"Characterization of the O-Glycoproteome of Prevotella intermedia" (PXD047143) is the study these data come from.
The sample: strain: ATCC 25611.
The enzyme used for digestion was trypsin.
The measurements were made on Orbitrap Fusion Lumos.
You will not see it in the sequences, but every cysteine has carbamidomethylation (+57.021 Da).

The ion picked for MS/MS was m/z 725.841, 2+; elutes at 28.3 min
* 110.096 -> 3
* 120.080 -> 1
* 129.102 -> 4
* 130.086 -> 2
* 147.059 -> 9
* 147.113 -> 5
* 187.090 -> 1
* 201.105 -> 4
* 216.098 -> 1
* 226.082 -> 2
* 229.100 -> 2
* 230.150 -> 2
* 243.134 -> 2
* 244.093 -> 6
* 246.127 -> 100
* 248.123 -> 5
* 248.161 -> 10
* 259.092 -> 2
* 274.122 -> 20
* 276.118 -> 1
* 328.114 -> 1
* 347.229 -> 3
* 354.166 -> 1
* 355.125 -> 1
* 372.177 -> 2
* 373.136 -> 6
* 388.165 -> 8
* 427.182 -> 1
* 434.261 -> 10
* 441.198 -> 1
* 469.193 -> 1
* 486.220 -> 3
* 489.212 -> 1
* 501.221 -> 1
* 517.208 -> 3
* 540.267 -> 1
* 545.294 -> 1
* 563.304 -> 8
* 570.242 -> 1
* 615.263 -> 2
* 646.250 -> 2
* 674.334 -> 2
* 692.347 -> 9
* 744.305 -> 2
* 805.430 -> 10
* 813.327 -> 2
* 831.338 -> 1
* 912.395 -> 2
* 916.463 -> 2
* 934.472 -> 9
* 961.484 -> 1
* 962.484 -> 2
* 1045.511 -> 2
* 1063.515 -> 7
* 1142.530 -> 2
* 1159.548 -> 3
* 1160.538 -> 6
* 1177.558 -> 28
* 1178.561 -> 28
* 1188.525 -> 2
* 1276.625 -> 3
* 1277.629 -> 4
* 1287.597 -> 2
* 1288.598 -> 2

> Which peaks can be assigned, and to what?
129.102 = y1-H2O | 130.086 = y1-NH3 | 147.059 = a1 | 147.113 = y1 | 216.098 = int(NE-CO) | 226.082 = int(NE-H2O) | 230.150 = y2-H2O | 243.134 = int(EL) | 244.093 = int(NE) | 246.127 = a2 | 248.161 = y2 | 259.092 = int(EE) | 274.122 = b2 | 347.229 = y3 | 354.166 = int(EEL-H2O) | 355.125 = int(NEE-H2O) | 372.177 = int(EEL) | 373.136 = int(NEE) | 388.165 = b3 | 434.261 = y4 | 486.220 = int(NEEL) | 489.212 = a4 | 501.221 = int(EELE) | 517.208 = b4 | 545.294 = y5-H2O | 563.304 = y5 | 646.250 = b5 | 674.334 = y6-H2O | 692.347 = y6 | 805.430 = y7 | 916.463 = y8-H2O | 934.472 = y8 | 1045.511 = y9-H2O | 1063.515 = y9 | 1159.548 = y10-H2O | 1160.538 = y10-NH3 | 1177.558 = y10 | 1178.561 = y10 iso1 | 1276.625 = y11 | 1277.629 = y11 iso1

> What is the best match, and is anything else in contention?
[Carbamyl]-MVNEELEESVTK
Certainty: 0.85
Also possible: something else, 0.15